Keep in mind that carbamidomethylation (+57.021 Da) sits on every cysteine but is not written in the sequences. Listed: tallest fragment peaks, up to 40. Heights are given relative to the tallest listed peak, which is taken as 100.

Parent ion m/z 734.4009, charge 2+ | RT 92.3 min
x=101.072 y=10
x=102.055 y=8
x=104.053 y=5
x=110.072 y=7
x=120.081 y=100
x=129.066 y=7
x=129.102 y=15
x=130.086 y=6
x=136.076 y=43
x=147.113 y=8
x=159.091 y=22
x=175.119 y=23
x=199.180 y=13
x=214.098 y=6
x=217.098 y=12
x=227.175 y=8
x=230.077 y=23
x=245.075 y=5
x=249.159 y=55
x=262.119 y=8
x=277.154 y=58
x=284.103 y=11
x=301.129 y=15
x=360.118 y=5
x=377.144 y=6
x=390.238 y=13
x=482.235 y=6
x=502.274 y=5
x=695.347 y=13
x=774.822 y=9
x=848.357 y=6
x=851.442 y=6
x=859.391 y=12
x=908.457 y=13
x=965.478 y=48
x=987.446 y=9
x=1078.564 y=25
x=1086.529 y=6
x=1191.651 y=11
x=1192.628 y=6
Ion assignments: y1 +R (175.119), y7 (695.347), y9 +GV (851.442), y10 +G (908.457), y11 +G (965.478), y12 +L (1078.564), y13 +I (1191.651), b2 +YI (277.154), b3 +I (390.238), a2 (249.159), int. AG-CO (101.072), int. AG (129.066), int. II-CO (199.180), int. II (227.175), imm Y (136.076)
Ranked matches:
#1 YIILGGGVSAGYAAR	99%
Chemical formula: C67H106N18O19
Calculated mass: 1466.7882 Da
Backbone bonds with an ion: 7 of 14
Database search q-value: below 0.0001
Neutral mass: 1466.787 Da
Order not shown by the fragments: Y1-I2, G7-V8, S9-A14

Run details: The sample analysed here came from Glycine max. Conditions of this sample: material: leaf; setting: growth chamber, vermiculite; time: 28 days after planting. Protein cleavage by trypsin. Instrument for these spectra: Q Exactive HF.